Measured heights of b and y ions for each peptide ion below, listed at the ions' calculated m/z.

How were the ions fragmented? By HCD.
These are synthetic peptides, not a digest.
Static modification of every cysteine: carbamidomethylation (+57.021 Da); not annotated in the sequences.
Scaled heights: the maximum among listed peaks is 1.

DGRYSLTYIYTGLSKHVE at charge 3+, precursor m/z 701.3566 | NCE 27
956.447/1.00 = b8
870.468/0.85 = y8
1069.531/0.72 = b9
769.420/0.71 = y7
1033.531/0.65 = y9
148.060/0.55 = y1
517.269/0.46 = y9++
793.384/0.37 = b7
599.315/0.37 = y5
535.269/0.34 = b9++
435.738/0.27 = y8++
384.188/0.26 = y3
478.727/0.25 = b8++
928.471/0.23 = b16++
247.129/0.21 = y2
667.325/0.20 = b11++
573.811/0.17 = y10++
1232.595/0.15 = b10
712.399/0.13 = y6
385.214/0.09 = y7++
397.196/0.09 = b7++
512.283/0.08 = y4

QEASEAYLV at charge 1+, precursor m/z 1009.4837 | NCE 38
258.108/1.00 = b2
329.146/0.87 = b3
545.220/0.18 = b5
416.178/0.18 = b4
231.170/0.18 = y2

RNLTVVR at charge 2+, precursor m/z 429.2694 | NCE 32
175.119/1.00 = y1
584.352/0.49 = b5
701.430/0.35 = y6
683.420/0.28 = b6
587.388/0.19 = y5
485.283/0.14 = b4
474.303/0.12 = y4
373.256/0.05 = y3
271.151/0.04 = b2
384.235/0.04 = b3
274.187/0.04 = y2
243.145/0.02 = b4++